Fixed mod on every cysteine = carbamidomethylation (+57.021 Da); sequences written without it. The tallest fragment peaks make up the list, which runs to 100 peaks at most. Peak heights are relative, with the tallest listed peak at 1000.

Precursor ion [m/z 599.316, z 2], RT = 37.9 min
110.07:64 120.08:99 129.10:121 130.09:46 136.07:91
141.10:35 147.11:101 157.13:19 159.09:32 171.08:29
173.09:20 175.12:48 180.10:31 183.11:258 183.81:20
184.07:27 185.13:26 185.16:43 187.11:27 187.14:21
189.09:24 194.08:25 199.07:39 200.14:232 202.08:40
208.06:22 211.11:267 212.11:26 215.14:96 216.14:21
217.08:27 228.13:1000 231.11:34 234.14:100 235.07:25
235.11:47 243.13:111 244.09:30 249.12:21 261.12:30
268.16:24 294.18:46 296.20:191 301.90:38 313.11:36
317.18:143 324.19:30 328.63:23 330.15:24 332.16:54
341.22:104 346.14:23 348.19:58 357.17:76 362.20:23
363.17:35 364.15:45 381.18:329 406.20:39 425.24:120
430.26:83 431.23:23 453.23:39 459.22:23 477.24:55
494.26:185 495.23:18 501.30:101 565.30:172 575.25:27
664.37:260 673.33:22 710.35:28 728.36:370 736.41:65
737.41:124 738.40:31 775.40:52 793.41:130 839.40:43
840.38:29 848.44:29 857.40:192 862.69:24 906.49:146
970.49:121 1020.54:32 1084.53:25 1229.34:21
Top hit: LNLEYAIM[Oxidation]SK [99%]
PTMs: oxidation on M8; Chemical formula: C53H88N12O17S; Calculated monoisotopic mass: 1196.6111 Da; Bond coverage: 9 of 9; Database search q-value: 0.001; Observed mass: 1196.617 Da
Fragment annotation:
147.11  y_1
234.14  y_2
381.18  y_3
494.26  y_4
565.30  y_5
728.36  y_6
857.40  y_7
970.49  y_8
1084.53  y_9
228.13  b_2
341.22  b_3
129.10  y_1-H2O
130.09  y_1-NH3
216.14  y_2-H2O
317.18  y_3-CH4SO
363.17  y_3-H2O
364.15  y_3-NH3
430.26  y_4-CH4SO
477.24  y_4-NH3
501.30  y_5-CH4SO
664.37  y_6-CH4SO
710.35  y_6-H2O
793.41  y_7-CH4SO
839.40  y_7-H2O
840.38  y_7-NH3
906.49  y_8-CH4SO
1020.54  y_9-CH4SO
211.11  b_2-NH3
324.19  b_3-NH3
453.23  b_4-NH3
200.14  a_2
157.13  internal AI-CO
185.13  internal AI
215.14  internal LE-CO
235.07  internal M[Oxidation]S
235.11  internal YA
243.13  internal LE
261.12  internal IM[Oxidation]
332.16  internal AIM[Oxidation]
348.19  internal YAI
357.17  internal NLE
406.20  internal LEY
136.07  immonium Y

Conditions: Proteins were proteolysed with trypsin. MS instrument: Q Exactive | fragmentation: HCD.